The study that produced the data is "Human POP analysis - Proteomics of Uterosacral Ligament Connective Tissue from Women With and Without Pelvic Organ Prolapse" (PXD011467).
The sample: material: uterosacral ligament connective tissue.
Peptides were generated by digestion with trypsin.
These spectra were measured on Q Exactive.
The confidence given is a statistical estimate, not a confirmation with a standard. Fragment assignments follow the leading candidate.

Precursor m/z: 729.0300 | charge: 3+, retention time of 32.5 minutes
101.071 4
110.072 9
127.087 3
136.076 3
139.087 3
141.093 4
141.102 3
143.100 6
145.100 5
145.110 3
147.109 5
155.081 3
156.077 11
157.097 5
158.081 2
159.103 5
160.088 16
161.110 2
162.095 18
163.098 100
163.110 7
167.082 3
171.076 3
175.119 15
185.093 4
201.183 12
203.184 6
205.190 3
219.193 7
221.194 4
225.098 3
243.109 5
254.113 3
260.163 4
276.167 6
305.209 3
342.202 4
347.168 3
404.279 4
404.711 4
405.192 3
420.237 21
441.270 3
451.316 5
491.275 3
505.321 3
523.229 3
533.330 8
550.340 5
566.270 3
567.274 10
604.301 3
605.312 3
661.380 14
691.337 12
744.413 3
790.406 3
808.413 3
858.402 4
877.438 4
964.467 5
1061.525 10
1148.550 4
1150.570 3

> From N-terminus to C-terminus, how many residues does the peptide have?
The peptide has 18 residues.

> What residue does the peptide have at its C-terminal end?
R, that is, arginine.

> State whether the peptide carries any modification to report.
Yes, it carries an iTRAQ 8-plex tag on the N-terminus and oxidation on M4.

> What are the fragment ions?
y1 at 175.119, y3 at 347.168, y6 at 604.301, y7 at 691.337, y8 at 790.406, y9 at 877.438, y10 at 964.467, y11 at 1061.525, y12 at 1148.550, b1 at 420.237, b2 at 533.330, b3 at 661.380, b4 at 808.413, y12-NH3^2 at 566.270, a2 at 505.321, immonium Q at 101.071

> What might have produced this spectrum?
  (itraq8)-DIQM(ox)TQSPSSVSASVGDR (very high)

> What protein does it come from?
Immunoglobulin kappa variable 1D-12 (IGKV1D-12, P01611), residues 23 to 40; number of other genes with the same peptide: 1.

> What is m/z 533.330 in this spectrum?
Ion b2 is the peak at m/z 533.330: the first 2 residues (DI), charge 1+.